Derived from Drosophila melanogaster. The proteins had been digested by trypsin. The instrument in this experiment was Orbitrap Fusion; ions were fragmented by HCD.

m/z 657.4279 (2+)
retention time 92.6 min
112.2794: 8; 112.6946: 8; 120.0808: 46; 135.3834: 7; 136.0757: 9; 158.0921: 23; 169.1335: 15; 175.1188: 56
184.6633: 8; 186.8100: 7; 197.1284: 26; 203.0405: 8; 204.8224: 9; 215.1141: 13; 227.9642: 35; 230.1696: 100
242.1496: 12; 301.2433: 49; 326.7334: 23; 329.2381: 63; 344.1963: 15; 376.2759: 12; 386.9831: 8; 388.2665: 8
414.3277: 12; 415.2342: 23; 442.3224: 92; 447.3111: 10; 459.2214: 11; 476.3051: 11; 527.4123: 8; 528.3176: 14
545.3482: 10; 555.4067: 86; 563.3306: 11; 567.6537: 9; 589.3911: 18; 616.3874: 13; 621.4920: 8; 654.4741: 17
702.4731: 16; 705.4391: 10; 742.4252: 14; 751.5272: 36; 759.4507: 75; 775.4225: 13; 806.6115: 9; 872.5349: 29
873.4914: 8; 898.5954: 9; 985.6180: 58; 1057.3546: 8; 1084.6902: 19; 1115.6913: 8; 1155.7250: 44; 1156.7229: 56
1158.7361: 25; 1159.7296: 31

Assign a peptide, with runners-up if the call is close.
1. [TMT6plex]-VLIPVFALGR [confident, 99%]

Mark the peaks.
Imm-F = 120.0808; y1-NH3+ = 158.0921; internal PV-CO = 169.1335; y1+ = 175.1188; internal PV = 197.1284; y2-NH3+ = 215.1141; whole tag = 230.1696; internal ALG = 242.1496; a1+ = 301.2433; b1+ = 329.2381; internal PVF = 344.1963; a2+ = 414.3277; internal PVFA = 415.2342; b2+ = 442.3224; a3+ = 527.4123; internal PVFAL = 528.3176; b3+ = 555.4067; y5+ = 563.3306; y7-NH3+ = 742.4252; b5+ = 751.5272; y7+ = 759.4507; y8+ = 872.5349; b6+ = 898.5954; y9+ = 985.6180